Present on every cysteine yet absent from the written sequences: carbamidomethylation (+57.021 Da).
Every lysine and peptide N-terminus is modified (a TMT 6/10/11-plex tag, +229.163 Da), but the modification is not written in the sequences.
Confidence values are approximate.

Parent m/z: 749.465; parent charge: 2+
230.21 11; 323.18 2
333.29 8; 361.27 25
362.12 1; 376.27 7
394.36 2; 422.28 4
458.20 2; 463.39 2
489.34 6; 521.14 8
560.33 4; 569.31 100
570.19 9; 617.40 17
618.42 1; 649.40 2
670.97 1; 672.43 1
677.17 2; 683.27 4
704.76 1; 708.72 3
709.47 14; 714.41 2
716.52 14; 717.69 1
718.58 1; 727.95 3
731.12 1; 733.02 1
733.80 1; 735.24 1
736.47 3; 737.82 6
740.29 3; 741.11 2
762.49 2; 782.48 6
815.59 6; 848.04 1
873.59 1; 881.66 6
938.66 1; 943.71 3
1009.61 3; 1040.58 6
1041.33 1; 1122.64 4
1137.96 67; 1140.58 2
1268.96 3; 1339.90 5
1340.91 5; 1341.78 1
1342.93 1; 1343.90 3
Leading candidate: MPPQVVGALK
Confidence: almost certain, 99%
Molecular formula: C63[13C]8H122N14[15N]2O16S | Share of listed intensity explained: 73% | Cleavages seen: 9 of 9 | Protein's organism: Paratrimastix pyriformis | Neutral mass: 1496.915 Da | Order taken from the database: none
Assigned peaks: 376.27 -> y1, 489.34 -> y2, 560.33 -> y3, 617.40 -> y4, 716.52 -> y5, 815.59 -> y6, 943.71 -> y7, 1040.58 -> y8, 521.14 -> y8++, 1137.96 -> y9, 569.31 -> y9++, 361.27 -> b1, 683.27 -> b4, 782.48 -> b5, 881.66 -> b6, 1009.61 -> b8, 1122.64 -> b9, 333.29 -> a1, 362.12 -> b1 iso1, 618.42 -> y4 iso1, 717.69 -> y5 iso1

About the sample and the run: Material from Paratrimastix pyriformis was analysed. The sample: material: cells; tmt channels: differential centrifugation subcellular fractions (LOPIT). Proteolytic enzyme: trypsin. Spectra were recorded on Orbitrap Fusion using CID fragmentation. Fragments were measured at unit resolution, so match them within 0.5 m/z.